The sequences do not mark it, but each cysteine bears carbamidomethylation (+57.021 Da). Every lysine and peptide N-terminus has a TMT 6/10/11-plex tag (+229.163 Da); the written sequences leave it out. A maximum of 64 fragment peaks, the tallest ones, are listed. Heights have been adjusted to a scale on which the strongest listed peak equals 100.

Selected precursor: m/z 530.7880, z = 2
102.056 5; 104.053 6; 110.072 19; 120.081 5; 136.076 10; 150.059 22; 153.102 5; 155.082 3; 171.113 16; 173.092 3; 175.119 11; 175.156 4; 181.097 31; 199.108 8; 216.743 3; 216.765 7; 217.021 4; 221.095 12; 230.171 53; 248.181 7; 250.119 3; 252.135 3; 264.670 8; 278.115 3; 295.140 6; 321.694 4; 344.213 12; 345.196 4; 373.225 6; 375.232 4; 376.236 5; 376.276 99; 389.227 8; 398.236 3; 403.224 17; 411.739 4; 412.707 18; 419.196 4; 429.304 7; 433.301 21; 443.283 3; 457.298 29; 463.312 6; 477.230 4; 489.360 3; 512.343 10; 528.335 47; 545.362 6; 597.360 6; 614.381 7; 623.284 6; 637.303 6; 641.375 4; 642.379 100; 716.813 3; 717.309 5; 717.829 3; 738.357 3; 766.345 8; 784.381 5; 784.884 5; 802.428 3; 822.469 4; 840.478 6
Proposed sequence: NIANPTAM
Probability correct: 98%
Modified residues: only the fixed ones
Theoretical neutral mass: 1059.5586 Da
Precursor mass error: +2.7 ppm
Backbone bonds with an ion: 6 of 7
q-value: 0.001
Cleavage: one end was not made by the enzyme
Explained peaks: y1 150.059, y2 221.095, y4 419.196, b1 344.213, b2 457.298, b3 528.335, b4 642.379, b6 840.478, b6-18 822.469, a2 429.304, a4 614.381, immonium M 104.053, cleaved tag 230.171

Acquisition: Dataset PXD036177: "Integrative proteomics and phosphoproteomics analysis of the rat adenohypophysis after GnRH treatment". The material is from Rattus norvegicus. The sample: material: adenohypophysis; multiplexed conditions: negative control and GnRH (gonadorelin) treated. Enzyme: trypsin. Fragmentation: HCD; instrument: Q Exactive HF.